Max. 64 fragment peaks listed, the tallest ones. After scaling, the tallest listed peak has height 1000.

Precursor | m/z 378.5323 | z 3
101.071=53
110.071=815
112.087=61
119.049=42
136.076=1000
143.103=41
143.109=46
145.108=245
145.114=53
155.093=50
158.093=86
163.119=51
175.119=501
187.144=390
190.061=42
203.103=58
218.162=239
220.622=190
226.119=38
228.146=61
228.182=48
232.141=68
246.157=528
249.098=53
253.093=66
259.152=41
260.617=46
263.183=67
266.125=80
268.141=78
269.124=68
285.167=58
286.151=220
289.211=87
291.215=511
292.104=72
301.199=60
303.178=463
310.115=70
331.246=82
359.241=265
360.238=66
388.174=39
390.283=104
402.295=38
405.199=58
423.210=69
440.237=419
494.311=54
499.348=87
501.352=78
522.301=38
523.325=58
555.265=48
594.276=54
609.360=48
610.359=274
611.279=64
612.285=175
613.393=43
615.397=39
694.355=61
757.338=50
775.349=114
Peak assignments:
101.071,imm(Q)
110.071,imm(H)
112.087,imm(R-NH3)
136.076,imm(Y)
145.108,intact tag
158.093,y1-NH3
175.119,y1
218.162,a1
220.622,y3^2+
246.157,b1
253.093,internal-DH
266.125,internal-HQ
285.167,y2-H2O
286.151,y2-NH3
303.178,y2
310.115,internal-GDH
331.246,a2
359.241,b2
388.174,y6^2+
423.210,y3-NH3
440.237,y3
494.311,a3
522.301,b3
555.265,y4
594.276,y5-H2O
612.285,y5
694.355,b5
757.338,y6-H2O
775.349,y6
Top candidate: [iTRAQ4plex]-TIYGDHQR
Confidence in the match: very strong
Close rivals: none close
Formula: C46[13C]3H76N15[15N]O15 | Precursor error: +0.3 ppm | Bonds covered: 7 of 7 | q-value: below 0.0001 | Source protein: Acetyl-coenzyme A synthetase 2-like, mitochondrial (Acss1, Q99NB1) | Observed mass: 1132.575 Da | Residues whose order the peaks leave open: none

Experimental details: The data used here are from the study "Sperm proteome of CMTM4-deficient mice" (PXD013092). Derived from Mus musculus. Sample conditions: material: sperm; itraq mix: Cmtm4 knockout and wild type. The proteins underwent trypsin digestion. Instrument used: Q Exactive.